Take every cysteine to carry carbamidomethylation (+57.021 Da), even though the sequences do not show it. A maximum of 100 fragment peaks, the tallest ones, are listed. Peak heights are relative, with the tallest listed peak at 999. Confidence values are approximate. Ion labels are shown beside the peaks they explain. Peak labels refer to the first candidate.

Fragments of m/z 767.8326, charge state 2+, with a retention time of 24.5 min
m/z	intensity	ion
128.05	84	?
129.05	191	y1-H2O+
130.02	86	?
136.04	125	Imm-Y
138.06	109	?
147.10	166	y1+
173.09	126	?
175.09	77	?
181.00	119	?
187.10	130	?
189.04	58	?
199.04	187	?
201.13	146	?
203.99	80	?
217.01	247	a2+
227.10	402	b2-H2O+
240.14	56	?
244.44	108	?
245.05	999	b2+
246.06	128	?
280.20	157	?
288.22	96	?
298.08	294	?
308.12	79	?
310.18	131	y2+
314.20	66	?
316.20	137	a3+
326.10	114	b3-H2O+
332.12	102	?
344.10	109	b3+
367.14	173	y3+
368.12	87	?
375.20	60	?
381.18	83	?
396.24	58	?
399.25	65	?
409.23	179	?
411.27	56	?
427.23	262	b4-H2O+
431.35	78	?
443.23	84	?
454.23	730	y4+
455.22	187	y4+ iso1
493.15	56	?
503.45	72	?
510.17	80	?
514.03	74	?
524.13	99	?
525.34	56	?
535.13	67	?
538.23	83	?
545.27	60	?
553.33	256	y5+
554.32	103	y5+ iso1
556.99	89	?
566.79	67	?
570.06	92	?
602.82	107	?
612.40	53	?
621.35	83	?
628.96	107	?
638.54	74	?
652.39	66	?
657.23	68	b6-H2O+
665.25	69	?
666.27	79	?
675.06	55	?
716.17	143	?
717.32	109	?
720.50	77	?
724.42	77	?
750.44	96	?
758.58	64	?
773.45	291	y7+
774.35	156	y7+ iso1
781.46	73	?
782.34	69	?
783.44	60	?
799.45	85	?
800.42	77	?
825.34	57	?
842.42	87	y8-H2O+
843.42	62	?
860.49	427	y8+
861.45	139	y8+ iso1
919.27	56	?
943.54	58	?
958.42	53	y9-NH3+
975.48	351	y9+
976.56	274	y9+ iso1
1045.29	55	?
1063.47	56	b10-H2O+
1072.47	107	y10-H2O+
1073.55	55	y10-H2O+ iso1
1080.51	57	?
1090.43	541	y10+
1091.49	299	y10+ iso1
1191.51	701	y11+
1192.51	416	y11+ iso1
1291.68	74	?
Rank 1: EDVTDN[Deamidated]SGYVSGYK (confidence 0.90)
Theoretical neutral mass: 1533.6471 Da
Mass error: +2.3 ppm
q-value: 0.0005
Protein's organism: Sus scrofa

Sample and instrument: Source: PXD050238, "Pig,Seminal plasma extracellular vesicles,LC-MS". Organism(s): Sus scrofa domesticus. Proteomics of seminal plasma extracellular vesicles from boars with extremely high or low sperm motility, to find protein biomarkers related to sperm motility. Twelve boars were studied, six per motility group. Sample conditions: strain: Yorkshire; material: seminal plasma extracellular vesicles; extract: ultracentrifugation-isolated vesicles, urea lysis, FASP trypsin digest. Digestion enzyme: trypsin. Run on Orbitrap Fusion, fragmented with HCD. Expect fragment mass errors of up to 0.5 m/z.